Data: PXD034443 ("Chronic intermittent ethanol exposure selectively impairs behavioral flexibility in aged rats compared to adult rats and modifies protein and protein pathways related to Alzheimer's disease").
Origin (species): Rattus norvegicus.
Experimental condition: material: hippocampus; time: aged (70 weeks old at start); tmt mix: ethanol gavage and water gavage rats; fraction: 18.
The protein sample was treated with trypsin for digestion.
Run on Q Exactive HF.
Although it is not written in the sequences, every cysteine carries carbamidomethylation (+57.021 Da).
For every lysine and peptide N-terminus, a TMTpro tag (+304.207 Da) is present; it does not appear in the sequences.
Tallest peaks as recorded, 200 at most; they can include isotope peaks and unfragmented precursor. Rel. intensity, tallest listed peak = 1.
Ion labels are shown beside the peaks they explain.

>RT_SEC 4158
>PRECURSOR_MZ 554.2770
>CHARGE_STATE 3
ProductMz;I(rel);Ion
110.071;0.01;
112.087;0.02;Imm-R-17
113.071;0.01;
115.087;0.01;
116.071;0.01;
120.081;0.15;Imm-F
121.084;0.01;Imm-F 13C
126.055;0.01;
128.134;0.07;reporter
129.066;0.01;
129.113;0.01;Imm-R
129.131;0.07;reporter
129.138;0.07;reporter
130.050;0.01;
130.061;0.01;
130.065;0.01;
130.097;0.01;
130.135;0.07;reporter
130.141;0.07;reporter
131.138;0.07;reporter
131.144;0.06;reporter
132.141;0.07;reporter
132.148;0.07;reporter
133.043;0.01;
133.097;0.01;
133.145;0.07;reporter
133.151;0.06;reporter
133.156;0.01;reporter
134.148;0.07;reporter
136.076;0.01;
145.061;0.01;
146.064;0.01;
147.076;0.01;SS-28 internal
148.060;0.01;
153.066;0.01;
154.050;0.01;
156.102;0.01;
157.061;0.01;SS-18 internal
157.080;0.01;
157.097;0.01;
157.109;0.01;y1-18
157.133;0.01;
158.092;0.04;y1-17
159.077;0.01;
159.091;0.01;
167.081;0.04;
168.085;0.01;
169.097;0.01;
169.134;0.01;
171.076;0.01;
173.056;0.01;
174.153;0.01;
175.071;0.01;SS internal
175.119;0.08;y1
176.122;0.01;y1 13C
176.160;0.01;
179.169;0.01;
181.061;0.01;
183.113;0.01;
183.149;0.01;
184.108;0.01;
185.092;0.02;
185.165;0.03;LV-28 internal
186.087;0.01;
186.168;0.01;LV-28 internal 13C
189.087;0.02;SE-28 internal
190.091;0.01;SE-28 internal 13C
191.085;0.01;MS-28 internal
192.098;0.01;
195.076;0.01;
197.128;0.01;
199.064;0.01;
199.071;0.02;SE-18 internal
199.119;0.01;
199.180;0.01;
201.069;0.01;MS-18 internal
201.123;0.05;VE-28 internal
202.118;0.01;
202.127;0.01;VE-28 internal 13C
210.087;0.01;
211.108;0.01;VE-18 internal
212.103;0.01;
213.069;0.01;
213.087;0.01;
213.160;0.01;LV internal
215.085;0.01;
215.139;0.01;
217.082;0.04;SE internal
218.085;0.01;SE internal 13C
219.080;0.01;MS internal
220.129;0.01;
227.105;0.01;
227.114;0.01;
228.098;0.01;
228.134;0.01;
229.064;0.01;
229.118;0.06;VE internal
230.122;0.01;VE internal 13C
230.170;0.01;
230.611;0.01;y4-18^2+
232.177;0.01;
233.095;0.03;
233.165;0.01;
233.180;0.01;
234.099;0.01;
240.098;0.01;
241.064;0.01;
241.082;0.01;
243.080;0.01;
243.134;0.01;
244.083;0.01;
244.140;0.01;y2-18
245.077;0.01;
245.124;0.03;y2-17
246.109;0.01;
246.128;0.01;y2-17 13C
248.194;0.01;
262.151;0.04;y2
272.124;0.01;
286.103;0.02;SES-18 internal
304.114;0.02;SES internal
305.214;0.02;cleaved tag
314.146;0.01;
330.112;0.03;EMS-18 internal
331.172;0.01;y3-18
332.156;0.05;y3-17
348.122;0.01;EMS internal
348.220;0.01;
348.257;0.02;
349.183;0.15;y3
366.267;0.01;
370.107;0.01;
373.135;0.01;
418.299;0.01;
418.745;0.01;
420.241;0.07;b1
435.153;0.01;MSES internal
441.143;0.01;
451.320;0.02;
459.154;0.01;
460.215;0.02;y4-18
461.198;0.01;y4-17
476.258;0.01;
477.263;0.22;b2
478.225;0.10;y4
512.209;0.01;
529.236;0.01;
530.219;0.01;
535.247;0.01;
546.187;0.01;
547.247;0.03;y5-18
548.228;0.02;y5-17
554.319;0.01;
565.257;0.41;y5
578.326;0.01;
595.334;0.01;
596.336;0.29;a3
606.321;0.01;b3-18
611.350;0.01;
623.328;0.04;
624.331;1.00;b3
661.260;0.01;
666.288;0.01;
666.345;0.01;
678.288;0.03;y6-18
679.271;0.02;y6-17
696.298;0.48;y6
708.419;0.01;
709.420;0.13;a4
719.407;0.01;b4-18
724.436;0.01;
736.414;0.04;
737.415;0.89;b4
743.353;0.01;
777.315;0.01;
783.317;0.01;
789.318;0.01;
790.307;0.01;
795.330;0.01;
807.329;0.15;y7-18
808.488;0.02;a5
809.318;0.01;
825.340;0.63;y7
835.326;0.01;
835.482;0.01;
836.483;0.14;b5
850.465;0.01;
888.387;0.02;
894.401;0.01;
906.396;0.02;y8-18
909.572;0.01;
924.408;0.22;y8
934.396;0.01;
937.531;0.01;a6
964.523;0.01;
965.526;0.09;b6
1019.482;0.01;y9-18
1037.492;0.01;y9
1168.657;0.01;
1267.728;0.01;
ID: DGFLVEMSESSR
Conf.: almost certain
Precursor error: -0.4 ppm; Share of listed intensity explained: 90%; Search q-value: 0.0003; Protein match: Active breakpoint cluster region-related protein (Abr, A0A0G2JTR4); Residues: 305-316; Protein's organism: Rattus norvegicus; Order not fixed by the main ion series: none